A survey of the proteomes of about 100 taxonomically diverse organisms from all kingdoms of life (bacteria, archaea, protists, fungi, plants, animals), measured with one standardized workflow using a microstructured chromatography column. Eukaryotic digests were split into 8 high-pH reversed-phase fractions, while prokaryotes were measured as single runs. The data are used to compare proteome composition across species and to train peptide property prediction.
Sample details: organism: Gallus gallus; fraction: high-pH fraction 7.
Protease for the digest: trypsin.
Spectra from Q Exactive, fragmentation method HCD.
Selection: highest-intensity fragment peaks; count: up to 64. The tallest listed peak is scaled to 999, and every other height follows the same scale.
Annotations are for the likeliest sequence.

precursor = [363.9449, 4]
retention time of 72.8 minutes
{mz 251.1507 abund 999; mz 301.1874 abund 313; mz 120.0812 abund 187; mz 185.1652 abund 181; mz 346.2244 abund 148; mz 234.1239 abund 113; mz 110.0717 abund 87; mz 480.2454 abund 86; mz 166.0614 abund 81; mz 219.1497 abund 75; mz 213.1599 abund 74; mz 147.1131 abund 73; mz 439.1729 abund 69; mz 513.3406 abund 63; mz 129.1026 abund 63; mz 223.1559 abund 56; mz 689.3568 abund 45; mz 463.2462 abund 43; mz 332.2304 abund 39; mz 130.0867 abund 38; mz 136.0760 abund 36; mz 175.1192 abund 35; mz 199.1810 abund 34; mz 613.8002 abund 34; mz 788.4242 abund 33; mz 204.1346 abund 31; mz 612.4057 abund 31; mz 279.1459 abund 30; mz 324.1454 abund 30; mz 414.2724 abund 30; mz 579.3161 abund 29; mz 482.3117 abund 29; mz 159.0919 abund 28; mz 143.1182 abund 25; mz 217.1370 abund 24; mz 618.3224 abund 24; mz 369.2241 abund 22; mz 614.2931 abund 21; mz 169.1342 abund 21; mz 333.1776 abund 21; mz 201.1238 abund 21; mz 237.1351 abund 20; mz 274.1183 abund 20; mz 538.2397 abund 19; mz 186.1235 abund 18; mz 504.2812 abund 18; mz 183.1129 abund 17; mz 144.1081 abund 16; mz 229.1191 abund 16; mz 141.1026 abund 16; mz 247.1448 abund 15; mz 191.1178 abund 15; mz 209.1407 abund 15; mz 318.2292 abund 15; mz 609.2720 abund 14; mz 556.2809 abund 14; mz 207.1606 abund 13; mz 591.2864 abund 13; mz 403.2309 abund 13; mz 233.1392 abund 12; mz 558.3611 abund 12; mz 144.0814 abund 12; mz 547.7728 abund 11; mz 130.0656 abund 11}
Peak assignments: 147.1131 y1 | 332.2304 y2 | 504.2812 y4 | 618.3224 y5 | 689.3568 y6 | 788.4242 y7 | 463.2462 y8^2 | 556.2809 y9^2 | 613.8002 y10^2 | 333.1776 b5^2 | 129.1026 y1-H2O | 130.0867 y1-NH3 | 547.7728 y9-NH3^2 | 199.1810 a2 | 110.0717 imm(H) | 159.0919 imm(W)
Ranking: {"ILDWHVANGDK(+57.02)K": "40%", "another sequence or form": "60%"}
Precursor neutral mass: 1451.750 Da